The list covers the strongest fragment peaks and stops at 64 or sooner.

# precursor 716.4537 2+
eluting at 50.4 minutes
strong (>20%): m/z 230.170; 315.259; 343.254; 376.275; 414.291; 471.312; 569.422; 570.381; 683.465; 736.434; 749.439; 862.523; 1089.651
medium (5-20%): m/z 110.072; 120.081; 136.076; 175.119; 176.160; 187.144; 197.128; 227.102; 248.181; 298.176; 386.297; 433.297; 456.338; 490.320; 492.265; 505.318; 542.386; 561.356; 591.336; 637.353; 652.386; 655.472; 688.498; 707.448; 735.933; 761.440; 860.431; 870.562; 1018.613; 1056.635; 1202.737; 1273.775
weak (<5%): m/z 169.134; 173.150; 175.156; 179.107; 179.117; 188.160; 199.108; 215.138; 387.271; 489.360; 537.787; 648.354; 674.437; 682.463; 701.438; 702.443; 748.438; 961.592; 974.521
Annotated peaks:
120.081	imm. F
230.170	intact tag
315.259	a1
343.254	b1
376.275	y1
386.297	a2
414.291	b2
471.312	b3
505.318	y2
542.386	a4
570.381	b4
652.386	y3
655.472	a5
683.465	b5
707.448	p-H2O++
749.439	y4
862.523	y5
961.592	y6
1018.613	y7
1056.635	b8
1089.651	y8
Proposed sequence: [TMT6plex]-LAGVLPFEK[TMT6plex] (secure)
Mass error: +1.8 ppm; Explained intensity: 67%; Bond coverage: 8 of 8; Protein match: Pyruvate:ferredoxin oxidoreductase (nifJ, A0ABX6NC80); Protein positions: 567-575; Organism: Oceanidesulfovibrio marinus; Precursor neutral mass: 1430.893 Da; Specificity: one end was not made by the enzyme; Order not fixed by the main ion series: none

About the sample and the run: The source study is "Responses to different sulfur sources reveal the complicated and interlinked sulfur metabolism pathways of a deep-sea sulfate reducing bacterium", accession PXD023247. The analysed material came from Oceanidesulfovibrio marinus. Recorded for this sample: run type: fraction series; strain: CS1; material: cells. The digesting enzyme was trypsin. The instrument in this experiment was Q Exactive Plus; ions were fragmented by HCD.